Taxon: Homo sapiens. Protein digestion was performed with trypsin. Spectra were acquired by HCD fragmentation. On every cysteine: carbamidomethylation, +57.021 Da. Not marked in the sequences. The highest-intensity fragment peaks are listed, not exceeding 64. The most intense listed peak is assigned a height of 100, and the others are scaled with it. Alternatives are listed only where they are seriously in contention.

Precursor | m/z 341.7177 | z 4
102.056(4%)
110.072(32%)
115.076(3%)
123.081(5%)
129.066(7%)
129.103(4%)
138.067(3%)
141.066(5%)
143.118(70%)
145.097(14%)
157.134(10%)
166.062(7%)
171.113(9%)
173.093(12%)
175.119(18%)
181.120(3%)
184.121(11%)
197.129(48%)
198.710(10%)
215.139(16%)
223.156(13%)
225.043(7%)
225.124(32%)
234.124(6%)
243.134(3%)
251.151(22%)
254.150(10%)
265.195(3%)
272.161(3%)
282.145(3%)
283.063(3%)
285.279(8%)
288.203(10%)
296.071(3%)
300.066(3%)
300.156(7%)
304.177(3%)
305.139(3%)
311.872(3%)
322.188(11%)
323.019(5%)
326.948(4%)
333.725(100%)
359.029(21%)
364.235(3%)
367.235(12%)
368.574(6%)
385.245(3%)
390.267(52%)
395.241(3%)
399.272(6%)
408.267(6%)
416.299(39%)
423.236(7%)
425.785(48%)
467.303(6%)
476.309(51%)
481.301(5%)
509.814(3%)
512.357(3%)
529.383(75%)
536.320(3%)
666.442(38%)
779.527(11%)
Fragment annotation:
333.725 → y5^2
529.383 → y4
143.118 → int. LG-CO
390.267 → y6^2
476.309 → y8^2
425.785 → y7^2
416.299 → y3
666.442 → y5
110.072 → imm. H
225.124 → b2-H2O
251.151 → int. LH
175.119 → y1
215.139 → a2
145.097 → int. TA-CO
223.156 → int. LH-CO
173.093 → int. TA
779.527 → y6
322.188 → int. ALH
288.203 → y2
171.113 → int. LG
300.156 → b3
423.236 → int. TALH
467.303 → y8-H2O^2
399.272 → y3-NH3
102.056 → a1
282.145 → b3-H2O
512.357 → y4-NH3
364.235 → int. LHI
243.134 → b2
272.161 → a3
265.195 → y4^2
385.245 → int. LGIT
Hits:
1. ELGITALHIKLR, confident
Molecular formula: C62H110N18O16
Precursor mass error: +5.1 ppm
Bonds covered: 10 of 11
From protein: Small ribosomal subunit protein uS11 (RPS14, P62263)
Observed mass: 1362.842 Da
Stretches of unproven order: E1-L2